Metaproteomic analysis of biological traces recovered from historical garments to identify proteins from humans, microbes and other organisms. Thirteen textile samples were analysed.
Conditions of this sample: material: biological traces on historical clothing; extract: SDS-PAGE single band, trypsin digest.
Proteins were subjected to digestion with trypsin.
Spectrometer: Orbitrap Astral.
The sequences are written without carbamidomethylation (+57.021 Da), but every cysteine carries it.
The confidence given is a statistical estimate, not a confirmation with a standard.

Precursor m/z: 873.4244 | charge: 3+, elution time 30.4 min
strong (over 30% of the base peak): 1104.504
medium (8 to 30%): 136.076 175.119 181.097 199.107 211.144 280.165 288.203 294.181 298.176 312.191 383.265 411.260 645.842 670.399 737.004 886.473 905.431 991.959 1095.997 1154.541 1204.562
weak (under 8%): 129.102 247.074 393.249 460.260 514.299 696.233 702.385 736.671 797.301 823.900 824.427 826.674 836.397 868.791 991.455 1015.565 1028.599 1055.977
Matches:
#1 LPTVPEGDYWSCLVDTDRPELR [very strong, 99%]
Modifications: only the fixed ones
Chemical formula: C115H176N30O38S
Mass error: +1.2 ppm
Residues whose order the peaks leave open: L1-P2, G7-D8, W10-D15, T16-D17, P19-E20
Labelled peaks: imm Y = 136.076 | y1 = 175.119 | int. PT-H2O = 181.097 | int. PT = 199.107 | b2 = 211.144 | int. PTV-H2O = 280.165 | y2 = 288.203 | b3-H2O = 294.181 | int. PTV = 298.176 | b3 = 312.191 | a4 = 383.265 | b4-H2O = 393.249 | b4 = 411.260 | y4 = 514.299 | y5 = 670.399 | y13++ = 823.900 | y7 = 886.473 | y14++ = 905.431 | y16++ = 991.455 | y16++ isotope = 991.959 | y17++ = 1055.977 | y18-NH3++ = 1095.997 | y18++ = 1104.504 | y20++ = 1204.562